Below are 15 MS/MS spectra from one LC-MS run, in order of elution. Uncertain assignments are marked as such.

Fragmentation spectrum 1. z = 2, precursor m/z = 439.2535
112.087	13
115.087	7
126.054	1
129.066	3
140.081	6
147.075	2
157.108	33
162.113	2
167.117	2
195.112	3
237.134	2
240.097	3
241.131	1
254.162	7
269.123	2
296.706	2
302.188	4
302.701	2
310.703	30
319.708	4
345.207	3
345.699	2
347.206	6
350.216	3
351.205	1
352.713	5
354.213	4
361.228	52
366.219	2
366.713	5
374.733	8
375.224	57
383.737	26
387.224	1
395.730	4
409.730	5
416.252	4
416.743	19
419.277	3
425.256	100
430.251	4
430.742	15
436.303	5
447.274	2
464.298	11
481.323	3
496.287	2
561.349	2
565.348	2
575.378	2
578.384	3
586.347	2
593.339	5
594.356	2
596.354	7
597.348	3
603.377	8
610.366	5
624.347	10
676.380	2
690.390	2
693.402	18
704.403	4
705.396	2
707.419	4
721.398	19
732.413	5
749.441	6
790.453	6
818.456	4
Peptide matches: unidentified

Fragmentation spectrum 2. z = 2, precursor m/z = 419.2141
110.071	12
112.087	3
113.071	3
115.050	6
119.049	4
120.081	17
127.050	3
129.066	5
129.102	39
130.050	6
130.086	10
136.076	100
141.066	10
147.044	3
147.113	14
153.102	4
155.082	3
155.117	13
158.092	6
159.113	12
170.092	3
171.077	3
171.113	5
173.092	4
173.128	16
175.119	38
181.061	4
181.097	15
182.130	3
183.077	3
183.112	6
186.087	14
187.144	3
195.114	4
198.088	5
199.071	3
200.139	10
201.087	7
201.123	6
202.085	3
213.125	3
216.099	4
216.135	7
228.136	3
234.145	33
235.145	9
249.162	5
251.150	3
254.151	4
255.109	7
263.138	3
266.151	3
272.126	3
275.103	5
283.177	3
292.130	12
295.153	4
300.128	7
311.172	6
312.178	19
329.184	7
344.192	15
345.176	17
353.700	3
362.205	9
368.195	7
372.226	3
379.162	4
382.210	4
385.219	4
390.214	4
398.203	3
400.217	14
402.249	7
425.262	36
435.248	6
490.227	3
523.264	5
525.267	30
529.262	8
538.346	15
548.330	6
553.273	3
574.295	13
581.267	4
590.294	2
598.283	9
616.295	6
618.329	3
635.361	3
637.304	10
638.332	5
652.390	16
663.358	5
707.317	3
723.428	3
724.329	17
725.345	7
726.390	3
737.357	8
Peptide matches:
* LSNFNSR	uncertain, 50%
* something else	uncertain, 50%
Interpreted peaks: 112.087 (immonium R-NH3); 120.081 (immonium F); 158.092 (y1-NH3+); 173.128 (a2+); 175.119 (y1+); 183.112 (b2-H2O+); 201.123 (b2+); 523.264 (y4+); 637.304 (y5+); 724.329 (y6+)

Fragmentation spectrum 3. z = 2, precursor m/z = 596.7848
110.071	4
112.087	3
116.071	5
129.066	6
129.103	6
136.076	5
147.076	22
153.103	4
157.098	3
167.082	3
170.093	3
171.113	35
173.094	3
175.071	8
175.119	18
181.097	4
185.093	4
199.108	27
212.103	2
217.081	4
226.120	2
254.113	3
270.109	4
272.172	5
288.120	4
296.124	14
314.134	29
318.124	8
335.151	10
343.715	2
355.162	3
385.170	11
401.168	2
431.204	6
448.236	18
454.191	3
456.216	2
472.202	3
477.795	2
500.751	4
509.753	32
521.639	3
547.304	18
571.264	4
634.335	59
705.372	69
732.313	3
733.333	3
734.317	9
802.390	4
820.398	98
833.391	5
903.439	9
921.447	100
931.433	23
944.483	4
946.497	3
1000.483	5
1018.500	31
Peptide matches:
* SSPTDASVIC(+57.02)R	secure, 99%
Interpreted peaks: 112.087 (immonium R-NH3); 147.076 (a2+); 157.098 (internal-SP-CO); 167.082 (internal-SP-H2O); 171.113 (internal-PT-CO); 175.071 (b2+); 175.119 (y1+); 181.097 (internal-PT-H2O); 185.093 (internal-SP); 199.108 (internal-PT); 217.081 (internal-TD); 254.113 (b3-H2O+); 270.109 (internal-TDA-H2O); 288.120 (internal-TDA); 296.124 (internal-PTD-H2O); 314.134 (internal-PTD); 318.124 (y2-NH3+); 335.151 (y2+); 355.162 (b4-H2O+); 385.170 (internal-PTDA); 401.168 (internal-SPTD); 431.204 (y3-NH3+); 448.236 (y3+); 472.202 (internal-PTDAS); 500.751 (y9-H2O++); 509.753 (y9++); 547.304 (y4+); 634.335 (y5+); 705.372 (y6+); 802.390 (y7-H2O+); 820.398 (y7+); 903.439 (y8-H2O+); 921.447 (y8+); 1000.483 (y9-H2O+); 1018.500 (y9+)

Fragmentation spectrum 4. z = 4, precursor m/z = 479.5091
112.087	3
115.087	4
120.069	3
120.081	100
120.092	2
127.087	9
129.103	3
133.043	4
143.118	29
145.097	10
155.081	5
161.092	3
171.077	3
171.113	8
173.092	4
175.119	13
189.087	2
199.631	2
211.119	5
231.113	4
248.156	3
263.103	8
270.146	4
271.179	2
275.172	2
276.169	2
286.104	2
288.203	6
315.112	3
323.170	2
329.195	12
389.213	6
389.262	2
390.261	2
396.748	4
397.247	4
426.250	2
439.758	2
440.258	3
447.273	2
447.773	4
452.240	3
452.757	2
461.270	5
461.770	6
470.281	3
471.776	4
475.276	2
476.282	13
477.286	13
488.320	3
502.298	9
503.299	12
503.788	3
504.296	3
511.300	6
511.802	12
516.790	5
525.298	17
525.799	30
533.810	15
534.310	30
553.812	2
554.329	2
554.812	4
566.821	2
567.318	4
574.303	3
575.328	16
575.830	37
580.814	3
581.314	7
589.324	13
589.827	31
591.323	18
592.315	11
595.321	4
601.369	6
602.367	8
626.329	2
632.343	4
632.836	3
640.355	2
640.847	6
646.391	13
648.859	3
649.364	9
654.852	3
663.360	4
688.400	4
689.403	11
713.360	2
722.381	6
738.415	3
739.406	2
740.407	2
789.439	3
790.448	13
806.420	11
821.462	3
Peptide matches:
* TARPPLREQQFN(+0.98)STIR	favoured, 75%
* TARPPLREQQ(+0.98)FNSTIR	outside chance, 20%
* TARPPLREQ(+0.98)QFNSTIR	outside chance, 5%
The site of the modification is ambiguous.
Interpreted peaks for the first candidate: 112.087 (immonium R-NH3); 120.081 (immonium F); 145.097 (a2+); 155.081 (b2-H2O+); 173.092 (b2+); 175.119 (y1+); 271.179 (y2-NH3+); 288.203 (y2+); 329.195 (b3+); 396.748 (b7++); 397.247 (b7++ isotope); 426.250 (b4+); 452.757 (b8-NH3++); 461.270 (b8++); 476.282 (y4+); 516.790 (b9-NH3++); 525.298 (b9++); 580.814 (b10-NH3++); 589.324 (b10++)

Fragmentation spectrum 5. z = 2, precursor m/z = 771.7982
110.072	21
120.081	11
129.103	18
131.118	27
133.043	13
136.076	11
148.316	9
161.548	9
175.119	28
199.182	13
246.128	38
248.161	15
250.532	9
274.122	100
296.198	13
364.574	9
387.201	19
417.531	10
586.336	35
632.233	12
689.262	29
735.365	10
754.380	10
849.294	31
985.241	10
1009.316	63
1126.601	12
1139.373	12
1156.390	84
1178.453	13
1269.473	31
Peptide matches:
* IC(+57.02)IFC(+57.02)C(+57.02)GC(+57.02)C(+57.02)HR	secure, 99%
Interpreted peaks: 110.072 (immonium H); 120.081 (immonium F); 133.043 (immonium C(cam)); 175.119 (y1+); 246.128 (a2+); 274.122 (b2+); 387.201 (b3+); 632.233 (y4+); 689.262 (y5+); 849.294 (y6+); 1009.316 (y7+); 1139.373 (y8-NH3+); 1156.390 (y8+); 1269.473 (y9+)

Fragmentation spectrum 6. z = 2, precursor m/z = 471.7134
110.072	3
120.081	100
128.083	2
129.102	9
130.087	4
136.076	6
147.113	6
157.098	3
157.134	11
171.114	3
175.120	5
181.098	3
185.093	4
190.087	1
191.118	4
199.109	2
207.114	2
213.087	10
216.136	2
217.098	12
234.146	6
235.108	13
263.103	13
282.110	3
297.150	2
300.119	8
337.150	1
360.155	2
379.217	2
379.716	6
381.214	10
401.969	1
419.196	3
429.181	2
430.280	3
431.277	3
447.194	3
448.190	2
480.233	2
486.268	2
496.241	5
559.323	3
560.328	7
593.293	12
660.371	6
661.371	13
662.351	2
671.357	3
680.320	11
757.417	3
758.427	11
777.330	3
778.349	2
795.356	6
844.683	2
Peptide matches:
* FDSPDFSK	secure, 99%
Interpreted peaks: 120.081 (immonium F); 129.102 (y1-H2O+); 130.087 (y1-NH3+); 147.113 (y1+); 157.098 (internal-SP-CO); 185.093 (internal-SP); 213.087 (internal-PD); 216.136 (y2-H2O+); 234.146 (y2+); 235.108 (a2+); 263.103 (b2+); 282.110 (internal-DSP-H2O); 297.150 (y5++); 300.119 (internal-DSP); 360.155 (internal-PDF); 381.214 (y3+); 419.196 (a4+); 429.181 (b4-H2O+); 447.194 (b4+); 496.241 (y4+); 593.293 (y5+); 680.320 (y6+); 795.356 (y7+)

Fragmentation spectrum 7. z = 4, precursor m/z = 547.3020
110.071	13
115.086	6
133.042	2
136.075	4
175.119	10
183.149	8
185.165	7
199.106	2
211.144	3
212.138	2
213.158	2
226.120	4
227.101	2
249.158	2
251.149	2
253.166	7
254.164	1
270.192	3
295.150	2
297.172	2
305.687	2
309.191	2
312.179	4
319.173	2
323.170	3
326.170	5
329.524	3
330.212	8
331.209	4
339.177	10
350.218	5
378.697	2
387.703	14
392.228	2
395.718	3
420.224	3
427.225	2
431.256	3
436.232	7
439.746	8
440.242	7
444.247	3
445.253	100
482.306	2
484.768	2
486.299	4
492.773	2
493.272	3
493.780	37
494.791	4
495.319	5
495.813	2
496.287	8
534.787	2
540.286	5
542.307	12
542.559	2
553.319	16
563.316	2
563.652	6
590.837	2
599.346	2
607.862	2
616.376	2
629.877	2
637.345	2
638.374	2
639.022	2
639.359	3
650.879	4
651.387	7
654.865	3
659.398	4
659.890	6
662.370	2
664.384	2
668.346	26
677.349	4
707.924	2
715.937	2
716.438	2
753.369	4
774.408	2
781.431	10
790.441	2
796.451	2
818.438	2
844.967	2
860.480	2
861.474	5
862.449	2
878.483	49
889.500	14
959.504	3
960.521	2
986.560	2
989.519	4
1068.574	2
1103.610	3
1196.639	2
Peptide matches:
* VLHSARPGAPPPQPLDLQHR	secure, 99%
Interpreted peaks: 110.071 (immonium H); 175.119 (y1+); 183.149 (internal-PL-CO); 185.165 (a2+); 211.144 (internal-PL); 213.158 (b2+); 226.120 (internal-PQ); 251.149 (internal-LH); 295.150 (y2-NH3+); 297.172 (b9+++); 312.179 (y2+); 323.170 (internal-PPQ); 326.170 (internal-PLD); 329.524 (b10+++); 350.218 (b3+); 420.224 (internal-PPPQ); 439.746 (y7++); 440.242 (y3+); 445.253 (b9++); 484.768 (b10-H2O++); 493.780 (b10++); 542.307 (b11++); 553.319 (y4+); 590.837 (b12++); 654.865 (b13++); 664.384 (b6+); 668.346 (y5+); 781.431 (y6+); 860.480 (y7-H2O+); 878.483 (y7+); 889.500 (b9+); 986.560 (b10+); 989.519 (y8-NH3+); 1103.610 (y9+)

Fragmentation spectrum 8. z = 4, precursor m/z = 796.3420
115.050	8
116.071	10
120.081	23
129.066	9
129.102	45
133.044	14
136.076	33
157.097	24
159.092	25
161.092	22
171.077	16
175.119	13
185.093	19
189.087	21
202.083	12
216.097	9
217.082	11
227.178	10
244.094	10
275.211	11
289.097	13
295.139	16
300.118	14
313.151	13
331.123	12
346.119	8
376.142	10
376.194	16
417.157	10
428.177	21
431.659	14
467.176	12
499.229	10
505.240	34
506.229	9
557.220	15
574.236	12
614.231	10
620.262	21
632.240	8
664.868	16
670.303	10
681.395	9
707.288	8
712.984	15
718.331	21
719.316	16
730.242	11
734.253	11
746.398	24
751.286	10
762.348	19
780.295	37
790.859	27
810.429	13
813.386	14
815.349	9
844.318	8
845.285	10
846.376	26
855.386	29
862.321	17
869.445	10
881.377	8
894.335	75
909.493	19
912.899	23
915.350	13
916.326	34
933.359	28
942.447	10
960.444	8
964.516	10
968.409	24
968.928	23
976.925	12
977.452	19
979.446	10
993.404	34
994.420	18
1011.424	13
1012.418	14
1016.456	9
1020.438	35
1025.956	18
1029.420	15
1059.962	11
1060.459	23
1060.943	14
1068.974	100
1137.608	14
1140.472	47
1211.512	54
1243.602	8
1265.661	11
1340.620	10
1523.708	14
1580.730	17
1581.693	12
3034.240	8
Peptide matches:
* WN(+0.98)NTGC(+57.02)QALPSQDEGPSKAFVNC(+57.02)DENSR	uncertain, 60%
* WNN(+0.98)TGC(+57.02)QALPSQDEGPSKAFVNC(+57.02)DENSR	outside chance, 35%
The site of the modification is ambiguous.
Interpreted peaks for the first candidate: 120.081 (immonium F); 133.044 (immonium C(cam)); 157.097 (internal-PS-CO); 159.092 (immonium W); 175.119 (y1+); 185.093 (internal-PS); 202.083 (internal-NS); 216.097 (internal-NT); 244.094 (internal-QD); 289.097 (internal-C(+57.02)Q); 295.139 (internal-PSQ-H2O); 313.151 (internal-PSQ); 331.123 (internal-N(+0.98)NT); 346.119 (internal-GC(+57.02)Q); 376.194 (y3+); 417.157 (internal-GC(+57.02)QA); 428.177 (internal-PSQD); 505.240 (y4+); 557.220 (internal-PSQDE); 574.236 (b5+); 620.262 (y5+); 670.303 (y11++); 712.984 (y19+++); 734.253 (b6+); 762.348 (y13++); 780.295 (y6+); 790.859 (y14++); 844.318 (b7-H2O+); 845.285 (b7-NH3+); 846.376 (y15-H2O++); 855.386 (y15++); 862.321 (b7+); 894.335 (y7+); 912.899 (y16++); 915.350 (b8-H2O+); 916.326 (b8-NH3+); 933.359 (b8+); 968.409 (y17-NH3++); 976.925 (y17++); 993.404 (y8+); 1011.424 (y18-H2O++); 1020.438 (y18++); 1029.420 (b9-NH3+); 1059.962 (y19-H2O++); 1060.459 (y19-NH3++); 1068.974 (y19++); 1140.472 (y9+); 1211.512 (y10+); 1523.708 (y13+); 1580.730 (y14+)

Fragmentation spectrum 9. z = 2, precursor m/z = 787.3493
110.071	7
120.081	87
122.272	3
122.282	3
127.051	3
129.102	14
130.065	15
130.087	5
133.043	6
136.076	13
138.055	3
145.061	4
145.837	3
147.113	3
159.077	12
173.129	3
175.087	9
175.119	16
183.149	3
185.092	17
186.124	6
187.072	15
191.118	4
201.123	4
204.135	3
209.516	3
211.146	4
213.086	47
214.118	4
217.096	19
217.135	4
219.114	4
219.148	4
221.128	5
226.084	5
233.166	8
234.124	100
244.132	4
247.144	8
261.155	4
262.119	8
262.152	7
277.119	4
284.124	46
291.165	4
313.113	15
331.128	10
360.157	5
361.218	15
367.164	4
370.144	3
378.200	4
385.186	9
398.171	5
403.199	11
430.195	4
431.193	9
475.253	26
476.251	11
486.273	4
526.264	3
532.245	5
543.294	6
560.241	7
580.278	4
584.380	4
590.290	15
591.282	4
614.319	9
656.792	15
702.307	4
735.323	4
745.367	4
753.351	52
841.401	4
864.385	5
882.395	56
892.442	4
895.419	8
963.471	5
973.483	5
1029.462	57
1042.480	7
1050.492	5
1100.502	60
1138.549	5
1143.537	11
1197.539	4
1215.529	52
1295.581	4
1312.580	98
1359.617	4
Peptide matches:
* NFPDAFEYNN(+0.98)VSR	uncertain, 50%
* NFPDAFEYN(+0.98)NVSR	uncertain, 45%
The site of the modification is ambiguous.
Interpreted peaks for the first candidate: 120.081 (immonium F); 136.076 (immonium Y); 159.077 (internal-DA-CO); 175.119 (y1+); 185.092 (internal-PD-CO); 187.072 (internal-DA); 191.118 (internal-AF-CO); 213.086 (internal-PD); 219.114 (internal-AF); 234.124 (a2+); 262.119 (b2+); 262.152 (y2+); 277.119 (internal-FE); 284.124 (internal-PDA); 360.157 (internal-FPD); 361.218 (y3+); 431.193 (internal-FPDA); 476.251 (y4+); 590.290 (y5+); 656.792 (y11++); 753.351 (y6+); 864.385 (y7-H2O+); 882.395 (y7+); 1029.462 (y8+); 1100.502 (y9+); 1215.529 (y10+); 1312.580 (y11+)

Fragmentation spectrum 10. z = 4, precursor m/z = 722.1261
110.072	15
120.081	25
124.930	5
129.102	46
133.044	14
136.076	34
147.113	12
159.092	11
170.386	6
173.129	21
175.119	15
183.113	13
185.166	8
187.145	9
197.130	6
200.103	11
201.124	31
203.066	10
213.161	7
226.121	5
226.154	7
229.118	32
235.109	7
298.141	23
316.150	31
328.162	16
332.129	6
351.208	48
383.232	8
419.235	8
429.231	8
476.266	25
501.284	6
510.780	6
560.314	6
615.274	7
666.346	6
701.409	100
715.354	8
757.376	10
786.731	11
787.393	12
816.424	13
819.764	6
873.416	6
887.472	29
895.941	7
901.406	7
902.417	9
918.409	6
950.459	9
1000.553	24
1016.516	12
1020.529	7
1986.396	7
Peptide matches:
* LDSLVAQ(+0.98)QLQSKNEC(+57.02)GILADPKGPFR	outside chance, 30%
* LDSLVAQQ(+0.98)LQSKNEC(+57.02)GILADPKGPFR	outside chance, 30%
* LDSLVAQQLQ(+0.98)SKNEC(+57.02)GILADPKGPFR	outside chance, 25%
* LDSLVAQQLQSKN(+0.98)EC(+57.02)GILADPKGPFR	outside chance, 5%
Interpreted peaks for the first candidate: 120.081 (immonium F); 133.044 (immonium C(cam)); 175.119 (y1+); 185.166 (internal-LV-CO); 201.124 (a2+); 203.066 (internal-DS); 213.161 (internal-LV); 226.154 (internal-PK); 229.118 (b2+); 298.141 (b3-H2O+); 316.150 (b3+); 351.208 (y6++); 419.235 (y3+); 429.231 (b4+); 476.266 (y4+); 701.409 (y6+); 786.731 (y21+++); 787.393 (y14++); 816.424 (y7+); 819.764 (y22+++); 887.472 (y8+); 950.459 (y17-NH3++); 1000.553 (y9+)

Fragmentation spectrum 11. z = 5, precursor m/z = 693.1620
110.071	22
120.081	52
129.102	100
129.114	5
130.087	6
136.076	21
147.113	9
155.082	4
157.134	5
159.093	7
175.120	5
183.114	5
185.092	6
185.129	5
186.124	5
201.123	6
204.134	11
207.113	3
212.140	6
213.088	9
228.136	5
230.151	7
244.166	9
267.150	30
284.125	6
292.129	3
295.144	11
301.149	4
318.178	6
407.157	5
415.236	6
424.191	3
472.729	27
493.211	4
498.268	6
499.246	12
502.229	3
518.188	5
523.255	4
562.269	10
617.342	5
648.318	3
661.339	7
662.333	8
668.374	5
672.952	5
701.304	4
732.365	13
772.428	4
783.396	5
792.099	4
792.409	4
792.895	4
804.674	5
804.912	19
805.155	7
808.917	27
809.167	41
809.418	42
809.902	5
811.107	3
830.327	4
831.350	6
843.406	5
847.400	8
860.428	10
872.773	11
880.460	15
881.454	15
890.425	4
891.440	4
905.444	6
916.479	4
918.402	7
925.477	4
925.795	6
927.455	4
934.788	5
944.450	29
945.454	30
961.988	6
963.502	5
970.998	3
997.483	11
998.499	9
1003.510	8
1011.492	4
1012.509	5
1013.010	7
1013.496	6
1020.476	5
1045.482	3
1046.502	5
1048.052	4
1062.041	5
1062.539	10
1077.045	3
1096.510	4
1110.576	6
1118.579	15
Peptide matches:
* TKPREEQYN(+0.98)STYRVVSVLTVLHQDWLNGK	favoured, 70%
* TKPREEQ(+0.98)YNSTYRVVSVLTVLHQDWLNGK	outside chance, 15%
Interpreted peaks for the first candidate: 110.071 (immonium H); 129.102 (y1-H2O+); 129.114 (immonium R); 130.087 (y1-NH3+); 136.076 (immonium Y); 147.113 (y1+); 159.093 (immonium W); 186.124 (y2-H2O+); 204.134 (y2+); 212.140 (b2-H2O+); 230.151 (b2+); 301.149 (y3-NH3+); 318.178 (y3+); 499.246 (y8++); 617.342 (y5+); 672.952 (y28^5); 732.365 (y6+); 772.428 (y20+++); 843.406 (y7-NH3+); 860.428 (y7+); 997.483 (y8+); 1011.492 (b17-NH3++); 1110.576 (y9+); 1118.579 (b19-NH3++)

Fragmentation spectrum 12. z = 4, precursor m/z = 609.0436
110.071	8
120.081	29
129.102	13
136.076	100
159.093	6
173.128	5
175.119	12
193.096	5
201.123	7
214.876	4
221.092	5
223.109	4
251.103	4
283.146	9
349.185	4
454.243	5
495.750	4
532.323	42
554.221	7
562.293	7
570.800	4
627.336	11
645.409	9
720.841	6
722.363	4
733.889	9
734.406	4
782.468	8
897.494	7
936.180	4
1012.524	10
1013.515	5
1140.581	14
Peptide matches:
* YFQN(+0.98)YSYGGVIQDDHIPFLR	favoured, 75%
* YFQ(+0.98)NYSYGGVIQDDHIPFLR	outside chance, 15%
Interpreted peaks for the first candidate: 110.071 (immonium H); 120.081 (immonium F); 136.076 (immonium Y); 175.119 (y1+); 193.096 (internal-YG-CO); 221.092 (internal-YG); 223.109 (internal-YS-CO); 251.103 (internal-YS); 283.146 (a2+); 532.323 (y4+); 554.221 (b4+); 627.336 (y10++); 645.409 (y5+); 733.889 (y13++); 782.468 (y6+); 897.494 (y7+); 1012.524 (y8+); 1140.581 (y9+)

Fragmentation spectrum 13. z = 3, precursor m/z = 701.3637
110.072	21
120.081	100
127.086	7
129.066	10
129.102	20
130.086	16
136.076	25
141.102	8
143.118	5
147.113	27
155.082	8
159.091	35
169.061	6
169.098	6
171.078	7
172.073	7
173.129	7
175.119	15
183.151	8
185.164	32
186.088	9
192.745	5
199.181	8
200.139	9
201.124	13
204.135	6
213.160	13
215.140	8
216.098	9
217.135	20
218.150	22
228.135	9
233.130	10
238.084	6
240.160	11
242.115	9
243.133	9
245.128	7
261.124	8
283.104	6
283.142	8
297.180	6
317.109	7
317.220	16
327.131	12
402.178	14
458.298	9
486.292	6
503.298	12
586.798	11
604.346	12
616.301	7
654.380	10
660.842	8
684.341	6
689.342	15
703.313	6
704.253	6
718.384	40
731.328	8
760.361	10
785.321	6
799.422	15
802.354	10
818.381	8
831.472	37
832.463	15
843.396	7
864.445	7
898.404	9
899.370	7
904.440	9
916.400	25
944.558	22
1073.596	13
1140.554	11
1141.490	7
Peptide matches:
* VLSN(+0.98)NSDANLELINTWVAK	uncertain, 50%
* VLSNN(+0.98)SDANLELINTWVAK	uncertain, 45%
The site of the modification is ambiguous.
Interpreted peaks for the first candidate: 129.102 (y1-H2O+); 130.086 (y1-NH3+); 147.113 (y1+); 159.091 (immonium W); 185.164 (a2+); 200.139 (y2-H2O+); 201.124 (y2-NH3+); 213.160 (b2+); 218.150 (y2+); 317.109 (internal-SN(+0.98)N); 317.220 (y3+); 402.178 (internal-NTW); 503.298 (y4+); 604.346 (y5+); 616.301 (b6+); 718.384 (y6+); 731.328 (b7+); 802.354 (b8+); 831.472 (y7+); 899.370 (b9-NH3+); 916.400 (b9+); 944.558 (y8+); 1073.596 (y9+); 1141.490 (b11-NH3+)

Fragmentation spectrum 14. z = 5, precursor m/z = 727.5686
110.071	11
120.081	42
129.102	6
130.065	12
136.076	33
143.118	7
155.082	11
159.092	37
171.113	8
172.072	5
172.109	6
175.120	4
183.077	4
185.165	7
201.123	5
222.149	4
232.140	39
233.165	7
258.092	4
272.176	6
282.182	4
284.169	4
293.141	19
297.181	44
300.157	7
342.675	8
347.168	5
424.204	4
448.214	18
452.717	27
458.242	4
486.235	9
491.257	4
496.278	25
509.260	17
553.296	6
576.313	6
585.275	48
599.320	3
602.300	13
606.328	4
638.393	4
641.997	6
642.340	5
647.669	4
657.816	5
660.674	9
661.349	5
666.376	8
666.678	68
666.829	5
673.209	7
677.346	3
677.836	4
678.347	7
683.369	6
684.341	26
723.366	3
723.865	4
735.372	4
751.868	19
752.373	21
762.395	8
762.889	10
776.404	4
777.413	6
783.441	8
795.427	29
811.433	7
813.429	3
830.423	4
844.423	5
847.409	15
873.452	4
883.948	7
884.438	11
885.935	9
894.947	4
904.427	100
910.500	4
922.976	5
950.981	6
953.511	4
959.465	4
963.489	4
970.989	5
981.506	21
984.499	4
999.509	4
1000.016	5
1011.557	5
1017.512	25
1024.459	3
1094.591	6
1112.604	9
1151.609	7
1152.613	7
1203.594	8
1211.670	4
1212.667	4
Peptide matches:
* FLFPRPDQQHSVAYTFEEDIVTTVQASYSKK at M+2	favoured, 75%
* FLFPRPDQQ(+0.98)HSVAYTFEEDIVTTVQASYSKK at M+1	outside chance, 5%
* FLFPRPDQ(+0.98)QHSVAYTFEEDIVTTVQASYSKK at M+1	outside chance, 5%
A deamidated peptide is hard to tell from a heavier isotope of the unmodified one.
Interpreted peaks for the first candidate: 110.071 (immonium H); 120.081 (immonium F); 129.102 (y1-H2O+); 136.076 (immonium Y); 233.165 (a2+); 606.328 (y11++); 677.346 (b11++); 683.369 (y6+); 762.395 (b13++); 776.404 (y14-NH3++); 811.433 (y7+); 873.452 (b7+); 885.935 (b15-NH3++); 910.500 (y8+); 922.976 (y16++); 959.465 (b16-NH3++); 984.499 (b8-NH3+); 1011.557 (y9+); 1094.591 (y10-H2O+); 1112.604 (y10+); 1211.670 (y11+); 1212.667 (y11+ isotope)

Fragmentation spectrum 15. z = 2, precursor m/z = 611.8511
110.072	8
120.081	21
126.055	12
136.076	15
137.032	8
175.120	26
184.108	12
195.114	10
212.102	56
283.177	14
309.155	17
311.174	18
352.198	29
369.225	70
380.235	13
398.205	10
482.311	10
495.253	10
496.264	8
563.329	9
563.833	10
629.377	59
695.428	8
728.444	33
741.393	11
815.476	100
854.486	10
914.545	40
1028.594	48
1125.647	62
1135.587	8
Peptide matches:
* PPNVSVFIPPR	secure, 99%
Interpreted peaks: 120.081 (immonium F); 175.120 (y1+); 184.108 (internal-PN-CO); 195.114 (b2+); 212.102 (internal-PN); 309.155 (b3+); 311.174 (internal-PNV); 352.198 (y3-NH3+); 369.225 (y3+); 398.205 (internal-PNVS); 482.311 (y4+); 495.253 (b5+); 563.329 (y10++); 563.833 (y10++ isotope); 629.377 (y5+); 728.444 (y6+); 741.393 (b7+); 815.476 (y7+); 854.486 (b8+); 914.545 (y8+); 1028.594 (y9+); 1125.647 (y10+)

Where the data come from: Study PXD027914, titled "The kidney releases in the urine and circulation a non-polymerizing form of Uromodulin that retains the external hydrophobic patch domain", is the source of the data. Species: Homo sapiens. The sample: material: urine; method: Orbitrap Exploris 480, FAIMS 3 compensation voltages, 180 min gradient. The peptides come from proteins digested with trypsin. Ion dissociation was performed by HCD.